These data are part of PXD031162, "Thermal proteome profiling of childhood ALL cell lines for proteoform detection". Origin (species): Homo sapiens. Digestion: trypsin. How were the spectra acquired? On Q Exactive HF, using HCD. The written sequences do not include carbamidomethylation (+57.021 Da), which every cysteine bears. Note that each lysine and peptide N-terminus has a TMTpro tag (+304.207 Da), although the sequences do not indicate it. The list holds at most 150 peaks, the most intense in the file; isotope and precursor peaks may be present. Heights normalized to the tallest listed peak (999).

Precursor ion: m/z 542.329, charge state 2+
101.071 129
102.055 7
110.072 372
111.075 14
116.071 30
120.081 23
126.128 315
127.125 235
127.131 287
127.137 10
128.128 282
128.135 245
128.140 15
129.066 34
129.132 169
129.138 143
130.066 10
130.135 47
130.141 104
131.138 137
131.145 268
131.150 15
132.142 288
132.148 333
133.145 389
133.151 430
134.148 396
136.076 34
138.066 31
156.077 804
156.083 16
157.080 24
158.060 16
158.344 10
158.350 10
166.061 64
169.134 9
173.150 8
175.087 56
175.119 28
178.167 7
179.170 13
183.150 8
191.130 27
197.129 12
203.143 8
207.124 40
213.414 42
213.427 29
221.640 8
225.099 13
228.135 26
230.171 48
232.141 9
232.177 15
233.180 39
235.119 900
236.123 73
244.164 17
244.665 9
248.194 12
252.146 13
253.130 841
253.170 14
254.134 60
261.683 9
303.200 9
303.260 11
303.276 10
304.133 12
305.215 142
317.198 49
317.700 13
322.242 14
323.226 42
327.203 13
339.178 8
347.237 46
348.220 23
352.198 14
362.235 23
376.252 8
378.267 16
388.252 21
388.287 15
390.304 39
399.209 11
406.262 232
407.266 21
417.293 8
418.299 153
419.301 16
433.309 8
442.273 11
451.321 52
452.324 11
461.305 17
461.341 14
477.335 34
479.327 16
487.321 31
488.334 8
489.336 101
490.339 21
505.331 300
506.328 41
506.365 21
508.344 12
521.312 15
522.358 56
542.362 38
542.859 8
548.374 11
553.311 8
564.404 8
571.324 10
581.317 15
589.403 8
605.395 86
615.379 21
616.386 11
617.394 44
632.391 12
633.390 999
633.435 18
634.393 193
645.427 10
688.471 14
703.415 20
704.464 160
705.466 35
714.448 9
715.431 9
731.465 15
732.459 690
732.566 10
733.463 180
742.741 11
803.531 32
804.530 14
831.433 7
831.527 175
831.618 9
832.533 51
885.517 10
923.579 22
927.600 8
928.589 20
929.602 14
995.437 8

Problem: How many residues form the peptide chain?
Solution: Residue count: 7.

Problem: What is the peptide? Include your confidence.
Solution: TVQVVPH (98%)

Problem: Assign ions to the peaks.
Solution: b3 = 633.390; y2-H2O = 235.119; y2 = 253.130; y1 = 156.077; b4 = 732.459; tag reporter = 133.151; tag reporter = 134.148; tag reporter = 133.145; imm(H) = 110.072; tag reporter = 132.148; tag reporter = 126.128; b2 = 505.331; tag reporter = 132.142; tag reporter = 127.131; tag reporter = 128.128; tag reporter = 131.145; tag reporter = 128.135; tag reporter = 127.125; b1 = 406.262; b3 13C = 634.393; b4 13C = 733.463; b5 = 831.527; tag reporter = 129.132; a4 = 704.464; tag reporter = 129.138; cleaved tag = 305.215; tag reporter = 131.138; imm(Q) = 101.071; tag reporter = 130.141; a3 = 605.395; y2-H2O 13C = 236.123; y2 13C = 254.134; b5 13C = 832.533; tag reporter = 130.135; a4 13C = 705.466; a2 = 477.335; a5 = 803.531; y1-H2O = 138.066; b2-H2O = 487.321; int. VQ = 228.135; y1 13C = 157.080; b3-H2O = 615.379; b1 13C = 407.266; b6 = 928.589; a1 = 378.267; tag reporter = 128.140; tag reporter = 131.150; a5 13C = 804.530; imm(H) 13C = 111.075; y3 = 352.198; int. VQV = 327.203; int. VP = 197.129; b3-H2O 13C = 616.386; tag reporter = 127.137; int. VP-CO = 169.134; b4-H2O = 714.448; b4-NH3 = 715.431

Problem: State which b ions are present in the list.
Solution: b1, b2, b3, b4, b5 and b6.

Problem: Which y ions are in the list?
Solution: y1, y2 and y3.

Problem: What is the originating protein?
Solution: CTP synthase 1 (CTPS1, P17812), residues 110 to 116 (not unique: other genes encoding it, 1).